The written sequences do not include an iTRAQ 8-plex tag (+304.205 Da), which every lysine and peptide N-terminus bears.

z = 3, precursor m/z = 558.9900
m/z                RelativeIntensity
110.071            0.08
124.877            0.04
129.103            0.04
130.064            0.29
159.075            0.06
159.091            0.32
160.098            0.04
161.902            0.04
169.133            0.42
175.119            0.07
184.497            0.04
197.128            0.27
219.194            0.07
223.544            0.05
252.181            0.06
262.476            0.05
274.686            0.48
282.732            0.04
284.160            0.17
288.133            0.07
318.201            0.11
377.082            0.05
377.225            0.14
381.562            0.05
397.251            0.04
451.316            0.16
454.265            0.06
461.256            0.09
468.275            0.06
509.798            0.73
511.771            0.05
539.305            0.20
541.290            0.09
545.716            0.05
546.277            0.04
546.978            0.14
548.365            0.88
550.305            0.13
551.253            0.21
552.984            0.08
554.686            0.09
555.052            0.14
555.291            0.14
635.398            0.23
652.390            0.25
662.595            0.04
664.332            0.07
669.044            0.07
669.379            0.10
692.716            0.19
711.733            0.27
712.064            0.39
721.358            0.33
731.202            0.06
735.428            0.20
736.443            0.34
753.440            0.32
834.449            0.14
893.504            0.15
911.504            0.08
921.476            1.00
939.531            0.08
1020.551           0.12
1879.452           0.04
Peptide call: YAITWTSPK, probability 0.99
Mods: only the fixed ones | Chemical formula: C65[13C]14H123N17[15N]2O20 | Mass error: -7.2 ppm | Explained intensity: 33% | Backbone bonds with an ion: 8 of 8 | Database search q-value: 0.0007 | From protein: Photosystem I reaction center subunit II (psaD, A0A6B9XSC4) | Location: 29-37 | Protein's organism: Phaeodactylum tricornutum | Residues the ladder does not order: none
Assignments: 159.09 = immonium W | 274.69 = y2^2+ | 318.20 = y3^2+ | 451.32 = y1 | 468.28 = b1 | 539.31 = b2 | 548.37 = y2 | 552.98 = prec-H2O^3+ | 635.40 = y3 | 652.39 = b3 | 735.43 = b4-H2O | 736.44 = y4 | 753.44 = b4

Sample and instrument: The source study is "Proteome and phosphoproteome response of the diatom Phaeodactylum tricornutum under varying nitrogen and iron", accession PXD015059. The material is from Phaeodactylum tricornutum. Experimental condition: material: cells. The digestion used trypsin. Run on LTQ Orbitrap Velos.